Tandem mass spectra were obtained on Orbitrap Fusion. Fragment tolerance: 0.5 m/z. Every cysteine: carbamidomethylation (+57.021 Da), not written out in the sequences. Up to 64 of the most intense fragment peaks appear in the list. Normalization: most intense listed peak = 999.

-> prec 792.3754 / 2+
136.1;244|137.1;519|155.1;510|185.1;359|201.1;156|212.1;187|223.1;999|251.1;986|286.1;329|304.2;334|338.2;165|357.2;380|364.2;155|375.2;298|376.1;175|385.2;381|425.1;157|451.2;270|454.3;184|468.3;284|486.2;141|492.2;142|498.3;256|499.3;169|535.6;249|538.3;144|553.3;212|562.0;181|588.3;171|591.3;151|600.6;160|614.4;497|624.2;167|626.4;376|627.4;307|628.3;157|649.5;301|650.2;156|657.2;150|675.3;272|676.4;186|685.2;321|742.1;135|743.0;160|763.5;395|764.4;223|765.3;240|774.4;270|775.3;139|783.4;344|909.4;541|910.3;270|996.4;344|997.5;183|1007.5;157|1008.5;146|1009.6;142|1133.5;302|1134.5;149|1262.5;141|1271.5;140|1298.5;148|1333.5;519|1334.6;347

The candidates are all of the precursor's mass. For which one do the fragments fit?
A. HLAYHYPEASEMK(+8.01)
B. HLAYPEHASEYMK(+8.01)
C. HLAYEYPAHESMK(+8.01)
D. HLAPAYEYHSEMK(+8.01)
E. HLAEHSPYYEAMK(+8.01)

E

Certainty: very high
Fragment annotation: 223.1: a2; 251.1: b2; 909.4: y7; 1333.5: y11; 137.1: y1-H2O; 155.1: y1; 614.4: b10²⁺; 357.2: y3; 1334.6: y11 isotope; 996.4: y8; 783.4: parent-H2O²⁺; 304.2: b3-H2O; 286.1: y2; 1133.5: y9; 468.3: b8²⁺ or y4-H2O; 675.3: b6; 451.2: b4; 910.3: y7 isotope; 136.1: Imm-Y; 997.5: y8 isotope; 588.3: b5; 338.2: b6²⁺; 657.2: b6-H2O; 1134.5: y9 isotope; 1298.5: b11; 486.2: y4; 1262.5: y10